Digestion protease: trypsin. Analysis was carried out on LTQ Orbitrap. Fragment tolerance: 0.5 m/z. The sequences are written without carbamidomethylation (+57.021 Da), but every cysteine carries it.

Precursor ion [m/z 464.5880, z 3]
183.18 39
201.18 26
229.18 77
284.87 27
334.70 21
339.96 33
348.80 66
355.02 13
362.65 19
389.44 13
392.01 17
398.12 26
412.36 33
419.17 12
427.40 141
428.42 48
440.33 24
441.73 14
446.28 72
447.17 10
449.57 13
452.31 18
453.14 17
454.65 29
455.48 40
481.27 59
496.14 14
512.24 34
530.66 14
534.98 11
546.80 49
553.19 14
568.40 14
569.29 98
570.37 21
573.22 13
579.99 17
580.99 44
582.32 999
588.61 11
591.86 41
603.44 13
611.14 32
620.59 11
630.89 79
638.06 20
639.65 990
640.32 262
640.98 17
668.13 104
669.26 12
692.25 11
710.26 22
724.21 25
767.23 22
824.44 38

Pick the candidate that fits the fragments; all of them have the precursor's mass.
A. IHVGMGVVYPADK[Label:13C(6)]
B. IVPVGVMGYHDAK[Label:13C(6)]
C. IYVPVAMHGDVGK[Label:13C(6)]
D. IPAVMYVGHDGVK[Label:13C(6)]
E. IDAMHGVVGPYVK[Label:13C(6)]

IDAMHGVVGPYVK[Label:13C(6)], choice E. How many b and y ions match? 3 for A, 3 for B, 4 for C, 5 for D and 18 for E.

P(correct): 0.99
Peak identities: y4 (512.24); y5 (569.29); y6(2+) (334.70); y8 (824.44); y9(2+) (481.27); y10(2+) (546.80); y11(2+) (582.32); y12(2+) (639.65); b2 (229.18); b7 (724.21); b8(2+) (412.36); y5+i (570.37)